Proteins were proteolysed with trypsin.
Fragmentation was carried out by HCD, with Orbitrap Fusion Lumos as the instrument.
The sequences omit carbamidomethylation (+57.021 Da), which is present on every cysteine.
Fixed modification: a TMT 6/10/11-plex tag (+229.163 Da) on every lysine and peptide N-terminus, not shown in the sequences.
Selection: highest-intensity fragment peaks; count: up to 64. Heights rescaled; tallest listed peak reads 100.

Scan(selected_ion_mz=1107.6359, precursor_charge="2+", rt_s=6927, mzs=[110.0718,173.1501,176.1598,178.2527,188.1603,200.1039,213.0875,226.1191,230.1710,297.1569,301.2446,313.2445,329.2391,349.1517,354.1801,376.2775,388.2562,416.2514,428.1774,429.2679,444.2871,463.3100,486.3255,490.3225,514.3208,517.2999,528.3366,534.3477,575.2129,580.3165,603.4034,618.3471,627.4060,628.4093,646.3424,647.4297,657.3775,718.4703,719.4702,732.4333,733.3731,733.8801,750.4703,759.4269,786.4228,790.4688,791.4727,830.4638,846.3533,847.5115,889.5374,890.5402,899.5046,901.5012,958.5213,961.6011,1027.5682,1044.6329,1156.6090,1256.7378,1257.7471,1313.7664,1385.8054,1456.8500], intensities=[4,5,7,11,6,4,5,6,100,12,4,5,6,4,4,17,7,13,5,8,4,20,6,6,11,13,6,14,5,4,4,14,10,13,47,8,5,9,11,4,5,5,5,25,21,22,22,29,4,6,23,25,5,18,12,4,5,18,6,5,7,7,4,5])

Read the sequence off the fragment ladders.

The precursor is at m/z 1107.6359, its charge is 2+, and its neutral mass is 2213.257 Da.

Start at 19.018 (water plus a proton) and follow the y series from the C-terminus:
y1 376.2775: +357.2597 = K(+229.16)
y2 463.3100: +87.0325 = S
y3 534.3477: +71.0377 = A
y4 647.4297: +113.0820 = L/I
y5 718.4703: +71.0406 = A
y6 847.5115: +129.0412 = E
y 1256.7378: +409.2263 = an unassigned stretch
y 1313.7664: +57.0286 = G
From the last y ion up to MH+: 900.50 = an unassigned stretch

b ladder from the N-terminus, baseline proton = 1.007:
b1 416.2514: +415.2441 = W with the terminal +229.16
b2 517.2999: +101.0485 = T
b3 646.3424: +129.0425 = E
b4 759.4269: +113.0845 = L/I
b5 830.4638: +71.0369 = A
b6 901.5012: +71.0374 = A
b7 958.5213: +57.0201 = G

Sequence with mass gaps: WTELAAG(409.2263 Da)EALASK. Each L may be isoleucine.

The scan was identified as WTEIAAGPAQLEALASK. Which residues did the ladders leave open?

PAQL accounts for the 409.2263 gap (calc. 409.233).
The whole peptide comes to 2213.246 Da, against 2213.257 measured.

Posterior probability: 0.99
Identified fragments:
int. AAG 200.1039
int. AGP 226.1191
whole tag 230.1710
int. PAQ 297.1569
int. GPAQ 354.1801
y1 376.2775
a1 388.2562
b1 416.2514
y2 463.3100
b2 517.2999
y3 534.3477
a3 618.3471
b3 646.3424
y4 647.4297
y5 718.4703
b4 759.4269
b5 830.4638
y6 847.5115
b6 901.5012
b7 958.5213
y10 1256.7378
y10+i 1257.7471
y11 1313.7664